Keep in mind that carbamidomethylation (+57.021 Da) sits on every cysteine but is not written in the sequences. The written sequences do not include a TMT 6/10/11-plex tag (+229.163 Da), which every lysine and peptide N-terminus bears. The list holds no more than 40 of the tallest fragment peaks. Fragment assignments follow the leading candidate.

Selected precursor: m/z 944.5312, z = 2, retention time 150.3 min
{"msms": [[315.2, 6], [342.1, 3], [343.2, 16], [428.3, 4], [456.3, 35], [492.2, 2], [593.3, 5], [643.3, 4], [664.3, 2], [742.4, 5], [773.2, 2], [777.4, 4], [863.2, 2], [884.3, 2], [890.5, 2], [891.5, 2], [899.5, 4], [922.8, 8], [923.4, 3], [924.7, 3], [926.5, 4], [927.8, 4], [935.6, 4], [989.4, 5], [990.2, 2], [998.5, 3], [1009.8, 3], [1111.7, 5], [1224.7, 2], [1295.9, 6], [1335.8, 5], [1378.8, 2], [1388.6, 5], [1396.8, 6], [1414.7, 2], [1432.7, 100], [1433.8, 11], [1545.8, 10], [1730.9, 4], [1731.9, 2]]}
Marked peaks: 492.2: y4 | 593.3: y5 +T | 664.3: y6 +A | 777.4: y7 +L | 890.5: y8 +I | 1335.8: y12 | 1432.7: y13 +P | 1545.8: y14 +I | 343.2: b1 +L | 456.3: b2 +I | 899.5: b6 | 998.5: b7 +V | 1111.7: b8 +I | 1224.7: b9 +L | 1295.9: b10 +A | 1396.8: b11 +T | 1414.7: y13-H2O | 1378.8: b11-H2O | 315.2: a1 | 428.3: a2 | 742.4: a5 | 935.6: precursor-H2O 2+ | 1433.8: y13 isotope
Possible identities:
* LIPGCEVILATPYGR: very strong
PTMs: only the fixed ones; Theoretical neutral mass: 1887.0491 Da; Error: -0.7 ppm; Explained intensity: 80%; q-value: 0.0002; From protein: DENN domain-containing protein 4C (DENND4C, Q5VZ89); Position in protein: 111-125; Organism: Homo sapiens; Observed mass: 1887.048 Da; Order taken from the database: G4-E6, P12-R15

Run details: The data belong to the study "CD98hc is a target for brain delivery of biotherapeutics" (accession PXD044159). Species sampled: Homo sapiens. Proteins were proteolysed with trypsin. Setup: Orbitrap Fusion, CID. Low-resolution MS/MS; allow 0.5 m/z on fragment masses.